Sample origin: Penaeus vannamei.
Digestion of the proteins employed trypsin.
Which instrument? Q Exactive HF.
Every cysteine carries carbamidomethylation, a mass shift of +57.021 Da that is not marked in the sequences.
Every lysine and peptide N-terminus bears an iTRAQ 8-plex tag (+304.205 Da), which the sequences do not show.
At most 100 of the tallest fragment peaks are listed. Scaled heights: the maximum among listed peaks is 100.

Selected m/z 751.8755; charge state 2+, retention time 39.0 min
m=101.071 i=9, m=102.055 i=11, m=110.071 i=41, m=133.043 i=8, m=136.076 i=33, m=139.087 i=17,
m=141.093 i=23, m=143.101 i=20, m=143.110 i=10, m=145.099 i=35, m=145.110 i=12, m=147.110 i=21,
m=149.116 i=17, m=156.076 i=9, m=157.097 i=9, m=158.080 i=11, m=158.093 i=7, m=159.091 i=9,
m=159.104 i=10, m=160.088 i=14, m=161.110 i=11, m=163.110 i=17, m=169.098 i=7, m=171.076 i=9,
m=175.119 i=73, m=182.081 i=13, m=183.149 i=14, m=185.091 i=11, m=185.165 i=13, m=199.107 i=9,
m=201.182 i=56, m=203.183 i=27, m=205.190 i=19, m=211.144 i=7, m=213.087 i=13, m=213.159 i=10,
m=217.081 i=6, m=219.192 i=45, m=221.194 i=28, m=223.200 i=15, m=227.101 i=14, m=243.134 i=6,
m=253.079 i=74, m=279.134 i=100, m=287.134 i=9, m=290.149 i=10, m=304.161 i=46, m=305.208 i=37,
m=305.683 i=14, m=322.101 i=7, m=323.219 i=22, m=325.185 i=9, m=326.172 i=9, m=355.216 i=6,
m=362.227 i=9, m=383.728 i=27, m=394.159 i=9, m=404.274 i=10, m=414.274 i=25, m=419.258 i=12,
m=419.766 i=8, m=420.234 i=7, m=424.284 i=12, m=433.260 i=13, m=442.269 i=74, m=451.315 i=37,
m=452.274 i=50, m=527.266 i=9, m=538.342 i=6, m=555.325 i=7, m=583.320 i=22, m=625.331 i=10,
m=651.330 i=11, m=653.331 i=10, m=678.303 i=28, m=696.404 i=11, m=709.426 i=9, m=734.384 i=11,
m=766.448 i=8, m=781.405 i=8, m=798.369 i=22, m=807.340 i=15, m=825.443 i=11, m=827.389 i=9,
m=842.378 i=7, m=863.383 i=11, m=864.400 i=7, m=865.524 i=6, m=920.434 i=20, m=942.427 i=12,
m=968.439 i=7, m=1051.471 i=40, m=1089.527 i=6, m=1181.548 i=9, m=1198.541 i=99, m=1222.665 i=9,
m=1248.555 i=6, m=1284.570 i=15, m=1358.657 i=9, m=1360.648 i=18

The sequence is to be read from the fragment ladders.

Precursor (2+) at m/z 751.8755: neutral mass 1501.736 Da.

Here is the y series, read from the C-terminus and starting from water plus a proton (19.018):
y1 175.119: +156.101 = R
y2 304.161: +129.042 = E
y 678.303: +374.142 = residues not identified by this step
y 807.340: +129.037 = E
y 920.434: +113.094 = L/I
y 1051.471: +131.037 = M
End of the y ladder to MH+: 451.27 = F with the terminal +304.21

b-ion ladder, read starting at the N-terminus, from a single proton (1.007):
b1 452.274: +451.267 = F with the terminal +304.21
b2 583.320: +131.046 = M
b3 696.404: +113.084 = L/I
b4 825.443: +129.039 = E

From these steps alone: FMLE<374.142>ER. Mass does not tell L from I, so L stands for either.

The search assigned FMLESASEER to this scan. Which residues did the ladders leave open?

374.142 Da is SASE, whose residues add up to 374.144.
Its calculated mass is 1501.739 Da, and the precursor gives 1501.736.

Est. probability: 99%
Matched peaks: {"102.06": "Imm-E", "158.09": "y(1)-NH3", "175.12": "y(1)", "287.13": "y(2)-NH3", "304.16": "y(2)", "424.28": "a(1)", "452.27": "b(1)", "555.33": "a(2)", "583.32": "b(2)", "678.30": "y(6)", "696.40": "b(3)", "807.34": "y(7)", "825.44": "b(4)", "920.43": "y(8)", "1051.47": "y(9)"}